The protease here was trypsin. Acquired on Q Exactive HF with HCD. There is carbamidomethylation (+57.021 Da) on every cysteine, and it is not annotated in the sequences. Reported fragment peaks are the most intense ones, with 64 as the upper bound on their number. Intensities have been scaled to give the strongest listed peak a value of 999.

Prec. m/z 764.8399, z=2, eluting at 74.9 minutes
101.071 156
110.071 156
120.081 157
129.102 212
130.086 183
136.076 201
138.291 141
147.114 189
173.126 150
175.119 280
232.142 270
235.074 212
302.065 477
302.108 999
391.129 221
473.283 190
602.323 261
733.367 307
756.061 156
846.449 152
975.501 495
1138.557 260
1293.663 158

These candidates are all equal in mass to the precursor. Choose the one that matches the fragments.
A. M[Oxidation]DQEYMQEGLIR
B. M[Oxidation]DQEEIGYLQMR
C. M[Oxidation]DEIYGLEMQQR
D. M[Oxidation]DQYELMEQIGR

The answer is D.

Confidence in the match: very strong
Marked peaks: 101.071 (imm(Q)); 136.076 (imm(Y)); 175.119 (y1); 232.142 (y2); 235.074 (a2); 391.129 (b3); 473.283 (y4); 602.323 (y5); 733.367 (y6); 846.449 (y7); 975.501 (y8); 1138.557 (y9)